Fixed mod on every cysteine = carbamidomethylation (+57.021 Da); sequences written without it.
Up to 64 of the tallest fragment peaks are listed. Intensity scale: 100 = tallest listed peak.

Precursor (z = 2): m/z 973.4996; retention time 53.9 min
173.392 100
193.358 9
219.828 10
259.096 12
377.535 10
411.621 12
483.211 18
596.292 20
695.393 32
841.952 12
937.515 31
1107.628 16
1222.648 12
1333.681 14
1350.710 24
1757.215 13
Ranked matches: {"(-17.03)-QIEEIQDAVELPFLYR": 0.90}
Modifications: cyclisation to pyroglutamate on the N-terminus
Elemental formula: C90H136N20O28
Explained intensity: 52%
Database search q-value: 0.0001
Source protein: AAA ATPase forming ring-shaped complexes (mpa, A0A0D8FXC0)
Position in protein: 235-250
Neutral mass: 1944.985 Da
Ion assignments:
| m/z | ion |
|---|---|
| 259.096 | internal EE |
| 483.211 | b4 |
| 596.292 | b5 |
| 695.393 | y5 |
| 937.515 | y7 |
| 1107.628 | y9 |
| 1222.648 | y10 |
| 1333.681 | y11-NH3 |
| 1350.710 | y11 |

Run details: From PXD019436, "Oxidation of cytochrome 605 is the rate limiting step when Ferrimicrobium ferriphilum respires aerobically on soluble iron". This one is from Ferrimicrobium acidiphilum DSM 19497. Sample conditions: run type: fraction series; strain: DSM 19497; material: cells; fraction: basic reverse phase fraction 11. Protein cleavage by trypsin. Mass spectrometer: Orbitrap Fusion. Fragmentation method: HCD.